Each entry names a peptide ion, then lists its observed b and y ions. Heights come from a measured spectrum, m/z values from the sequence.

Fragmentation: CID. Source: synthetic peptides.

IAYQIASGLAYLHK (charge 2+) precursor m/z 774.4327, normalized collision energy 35
* 284.172 | 6 = y2
* 348.192 | 3 = b3
* 397.256 | 9 = y3
* 401.235 | 1 = y7^2
* 444.751 | 2 = y8^2
* 476.250 | 26 = b4
* 480.269 | 5 = y9^2
* 536.811 | 2 = y10^2
* 560.319 | 28 = y4
* 589.334 | 17 = b5
* 600.840 | 13 = y11^2
* 631.356 | 23 = y5
* 660.372 | 13 = b6
* 682.372 | 78 = y12^2
* 701.380 | 4 = b13^2
* 717.891 | 11 = y13^2
* 744.440 | 11 = y6
* 747.404 | 7 = b7
* 801.462 | 42 = y7
* 804.425 | 9 = b8
* 888.494 | 60 = y8
* 917.509 | 13 = b9
* 959.531 | 100 = y9
* 988.546 | 14 = b10
* 1072.615 | 42 = y10
* 1151.609 | 12 = b11
* 1200.674 | 11 = y11
* 1264.694 | 8 = b12
* 1363.737 | 3 = y12
* 1401.753 | 11 = b13
* 1434.774 | 1 = y13

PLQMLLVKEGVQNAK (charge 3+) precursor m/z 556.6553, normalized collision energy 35
* 211.144 | 8 = b2
* 218.150 | 1 = y2
* 280.164 | 1 = y5^2
* 308.674 | 1 = y6^2
* 332.193 | 2 = y3
* 339.203 | 9 = b3
* 373.196 | 2 = y7^2
* 437.243 | 8 = y8^2
* 460.251 | 3 = y4
* 462.291 | 1 = b8^2
* 470.243 | 4 = b4
* 486.777 | 6 = y9^2
* 526.812 | 4 = b9^2
* 543.319 | 8 = y10^2
* 583.327 | 4 = b5
* 599.861 | 6 = y11^2
* 604.857 | 1 = b11^2
* 616.341 | 11 = y6
* 665.382 | 30 = y12^2
* 668.886 | 1 = b12^2
* 696.411 | 12 = b6
* 725.908 | 2 = b13^2
* 729.411 | 100 = y13^2
* 745.384 | 18 = y7
* 761.427 | 1 = b14^2
* 785.953 | 33 = y14^2
* 795.480 | 8 = b7
* 873.479 | 5 = y8
* 923.575 | 1 = b8
* 972.547 | 1 = y9
* 1052.617 | 1 = b9
* 1085.631 | 1 = y10
* 1109.639 | 1 = b10
* 1198.715 | 1 = y11
* 1208.707 | 1 = b11
* 1329.756 | 1 = y12

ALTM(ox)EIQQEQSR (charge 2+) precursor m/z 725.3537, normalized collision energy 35
* 262.151 | 15 = y2
* 286.176 | 2 = b3
* 390.210 | 27 = y3
* 433.212 | 4 = b4
* 444.730 | 1 = y7^2
* 509.252 | 1 = y8^2
* 519.252 | 41 = y4
* 562.254 | 19 = b5
* 582.769 | 18 = y9^2
* 633.293 | 100 = y10^2
* 647.311 | 58 = y5
* 675.338 | 44 = b6
* 689.835 | 5 = y11^2
* 775.369 | 75 = y6
* 803.397 | 27 = b7
* 888.453 | 36 = y7
* 931.455 | 25 = b8
* 1017.496 | 25 = y8
* 1060.498 | 27 = b9
* 1164.531 | 8 = y9
* 1188.557 | 20 = b10
* 1265.579 | 6 = y10
* 1275.589 | 10 = b11

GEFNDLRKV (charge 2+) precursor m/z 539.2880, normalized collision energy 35
* 187.071 | 4 = b2
* 246.181 | 4 = y2
* 258.187 | 1 = y4^2
* 334.140 | 3 = b3
* 372.722 | 8 = y6^2
* 402.282 | 9 = y3
* 416.701 | 2 = b7^2
* 446.256 | 100 = y7^2
* 448.183 | 1 = b4
* 510.777 | 3 = y8^2
* 515.366 | 27 = y4
* 563.210 | 5 = b5
* 630.393 | 20 = y5
* 676.294 | 1 = b6
* 744.436 | 23 = y6
* 832.395 | 11 = b7
* 891.505 | 13 = y7
* 960.490 | 2 = b8
* 1020.547 | 1 = y8

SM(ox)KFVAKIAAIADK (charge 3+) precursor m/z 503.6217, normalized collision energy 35
* 147.113 | 2 = y1
* 235.075 | 9 = b2
* 259.153 | 2 = y5^2
* 262.140 | 6 = y2
* 305.157 | 1 = b5^2
* 333.177 | 10 = y3
* 351.213 | 14 = y7^2
* 363.170 | 3 = b3
* 404.723 | 20 = b7^2
* 415.261 | 18 = y8^2
* 446.261 | 25 = y4
* 450.779 | 14 = y9^2
* 461.265 | 45 = b8^2
* 510.238 | 3 = b4
* 517.298 | 37 = y5
* 532.302 | 9 = b10^2
* 573.848 | 23 = y11^2
* 588.335 | 100 = y6
* 609.307 | 12 = b5
* 624.363 | 5 = b12^2
* 637.895 | 83 = y12^2
* 680.344 | 27 = b6
* 681.876 | 24 = b13^2
* 701.419 | 54 = y7
* 711.413 | 4 = y13^2
* 808.439 | 16 = b7
* 829.514 | 6 = y8
* 900.551 | 2 = y9
* 921.523 | 1 = b8
* 992.560 | 1 = b9
* 999.620 | 1 = y10
* 1063.597 | 1 = b10
* 1146.688 | 1 = y11
* 1176.681 | 1 = b11

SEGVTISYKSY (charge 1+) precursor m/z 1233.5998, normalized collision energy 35
* 373.172 | 1 = b4
* 397.208 | 6 = y3
* 474.219 | 2 = b5
* 560.271 | 11 = y4
* 587.304 | 8 = b6
* 647.304 | 32 = y5
* 674.336 | 8 = b7
* 760.388 | 11 = y6
* 837.399 | 12 = b8
* 861.435 | 19 = y7
* 960.504 | 3 = y8
* 965.494 | 16 = b9
* 1017.525 | 26 = y9
* 1052.526 | 100 = b10
* 1146.568 | 1 = y10

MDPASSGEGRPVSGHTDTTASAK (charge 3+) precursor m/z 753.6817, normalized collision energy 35
* 239.137 | 1 = y5^2
* 247.075 | 3 = b2
* 305.182 | 1 = y3
* 344.127 | 2 = b3
* 347.174 | 1 = y7^2
* 376.219 | 1 = y4
* 415.165 | 3 = b4
* 466.228 | 3 = y9^2
* 477.267 | 1 = y5
* 494.711 | 3 = b10^2
* 494.738 | 3 = y10^2
* 502.197 | 5 = b5
* 538.254 | 4 = y11^2
* 543.238 | 1 = b11^2
* 578.314 | 6 = y6
* 589.229 | 4 = b6
* 636.288 | 11 = b13^2
* 636.315 | 11 = y13^2
* 646.250 | 3 = b7
* 664.799 | 1 = b14^2
* 693.341 | 4 = y7
* 714.365 | 3 = y14^2
* 733.328 | 8 = b15^2
* 742.876 | 13 = y15^2
* 775.293 | 6 = b8
* 783.852 | 3 = b16^2
* 794.389 | 8 = y8
* 807.398 | 10 = y16^2
* 832.314 | 2 = b9
* 835.908 | 45 = y17^2
* 841.365 | 3 = b17^2
* 879.424 | 30 = y18^2
* 922.940 | 81 = y19^2
* 931.448 | 3 = y9
* 958.459 | 22 = y20^2
* 977.932 | 1 = b20^2
* 988.415 | 6 = b10
* 988.469 | 6 = y10
* 1006.985 | 100 = y21^2
* 1021.448 | 6 = b21^2
* 1056.966 | 3 = b22^2
* 1064.499 | 17 = y22^2
* 1075.501 | 3 = y11
* 1085.468 | 1 = b11
* 1174.570 | 1 = y12
* 1184.536 | 1 = b12
* 1271.568 | 3 = b13
* 1271.623 | 3 = y13
* 1328.590 | 1 = b14
* 1484.745 | 1 = y15

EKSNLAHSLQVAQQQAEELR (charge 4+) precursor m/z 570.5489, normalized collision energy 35
* 173.092 | 1 = b3^2
* 175.119 | 3 = y1
* 209.126 | 1 = y3^2
* 230.114 | 1 = b4^2
* 258.145 | 2 = b2
* 273.648 | 1 = y4^2
* 288.203 | 10 = y2
* 309.166 | 5 = y5^2
* 322.174 | 1 = b6^2
* 327.510 | 1 = b9^3
* 345.177 | 1 = b3
* 370.196 | 2 = b10^3
* 373.196 | 11 = y6^2
* 390.704 | 2 = b7^2
* 403.219 | 7 = b11^3
* 417.246 | 15 = y3
* 426.898 | 51 = b12^3
* 434.220 | 1 = b8^2
* 437.225 | 23 = y7^2
* 459.220 | 2 = b4
* 469.584 | 46 = b13^3
* 490.762 | 3 = b9^2
* 501.254 | 14 = y8^2
* 512.271 | 28 = b14^3
* 546.285 | 76 = y14^3
* 546.288 | 76 = y4
* 554.791 | 56 = b10^2
* 554.957 | 56 = b15^3
* 586.307 | 8 = y10^2
* 604.325 | 46 = b11^2
* 617.325 | 100 = y5
* 621.650 | 23 = b17^3
* 639.844 | 78 = b12^2
* 643.341 | 2 = b6
* 645.673 | 1 = y17^3
* 650.336 | 3 = y11^2
* 664.664 | 7 = b18^3
* 674.684 | 2 = y18^3
* 703.873 | 79 = b13^2
* 717.382 | 3 = y19^3
* 745.384 | 41 = y6
* 750.394 | 5 = y13^2
* 767.902 | 27 = b14^2
* 780.400 | 2 = b7
* 818.924 | 2 = y14^2
* 831.932 | 16 = b15^2
* 854.442 | 1 = y15^2
* 867.432 | 5 = b8
* 867.450 | 5 = b16^2
* 873.442 | 20 = y7
* 931.971 | 1 = b17^2
* 980.516 | 1 = b9
* 996.493 | 3 = b18^2
* 1001.501 | 4 = y8
* 1011.522 | 1 = y18^2
* 1053.035 | 1 = b19^2
* 1072.538 | 1 = y9
* 1108.575 | 1 = b10
* 1207.643 | 1 = b11

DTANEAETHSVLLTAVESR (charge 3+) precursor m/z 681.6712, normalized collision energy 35
* 217.082 | 2 = b2
* 262.151 | 12 = y2
* 281.153 | 1 = y5^2
* 288.119 | 2 = b3
* 331.677 | 4 = y6^2
* 388.219 | 11 = y7^2
* 391.194 | 17 = y3
* 402.162 | 2 = b4
* 444.761 | 17 = y8^2
* 485.199 | 4 = b9^2
* 490.262 | 77 = y4
* 494.295 | 7 = y9^2
* 528.715 | 3 = b10^2
* 531.205 | 10 = b5
* 561.299 | 52 = y5
* 578.249 | 73 = b11^2
* 602.242 | 5 = b6
* 606.341 | 5 = y11^2
* 634.791 | 79 = b12^2
* 656.865 | 7 = y12^2
* 662.347 | 100 = y6
* 691.333 | 20 = b13^2
* 721.386 | 10 = y13^2
* 731.284 | 4 = b7
* 741.857 | 60 = b14^2
* 756.904 | 27 = y14^2
* 775.431 | 44 = y7
* 777.376 | 44 = b15^2
* 821.426 | 13 = y15^2
* 826.910 | 35 = b16^2
* 832.332 | 22 = b8
* 878.447 | 24 = y16^2
* 888.515 | 90 = y8
* 891.431 | 24 = b17^2
* 913.966 | 63 = y17^2
* 934.947 | 11 = b18^2
* 987.583 | 2 = y9
* 1056.423 | 6 = b10
* 1074.615 | 1 = y10
* 1155.491 | 22 = b11
* 1268.575 | 10 = b12
* 1312.722 | 1 = y12
* 1381.659 | 4 = b13